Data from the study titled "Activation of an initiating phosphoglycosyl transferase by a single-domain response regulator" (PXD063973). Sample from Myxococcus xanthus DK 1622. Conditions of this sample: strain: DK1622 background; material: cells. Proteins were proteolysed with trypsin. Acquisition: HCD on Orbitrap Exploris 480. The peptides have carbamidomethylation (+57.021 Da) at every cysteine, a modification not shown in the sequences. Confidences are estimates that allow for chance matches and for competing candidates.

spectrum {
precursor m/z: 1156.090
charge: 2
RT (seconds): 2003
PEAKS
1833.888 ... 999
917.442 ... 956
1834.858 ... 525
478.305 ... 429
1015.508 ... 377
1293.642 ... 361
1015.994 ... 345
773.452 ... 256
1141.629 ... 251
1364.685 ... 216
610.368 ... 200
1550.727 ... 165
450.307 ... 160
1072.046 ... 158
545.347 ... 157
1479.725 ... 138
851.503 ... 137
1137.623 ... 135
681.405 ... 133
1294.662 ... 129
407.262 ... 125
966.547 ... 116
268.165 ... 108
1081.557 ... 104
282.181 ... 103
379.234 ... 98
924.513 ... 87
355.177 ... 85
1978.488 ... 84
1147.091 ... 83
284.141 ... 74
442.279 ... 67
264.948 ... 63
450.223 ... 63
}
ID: APLPVPWADAPDDDAVAPAPVAR
Confidence in the match: 99%
Calculated mass: 2310.1644 Da; Intensity explained: 70%; Backbone bonds with an ion: 14 of 22; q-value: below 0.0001; Protein: Tetratricopeptide repeat protein (MXAN_1423, Q1DCE3); Position in protein: 387-409; Order not fixed by the main ion series: A1-P2, P6-W7, P11-D12, A15-V16, P18-A19, P20-R23
Marked peaks: 1833.888 y18; 917.442 y18(2+); 478.305 b5; 1015.508 y20(2+); 1293.642 y13; 1364.685 y14; 610.368 y6; 1550.727 y16; 450.307 a5; 1072.046 y21(2+); 1479.725 y15; 851.503 y9; 681.405 y7; 966.547 y10; 268.165 int VAP; 1081.557 y11; 282.181 b3; 379.234 b4; 355.177 int PWA; 1147.091 parent-H2O(2+); 284.141 int PW; 442.279 y4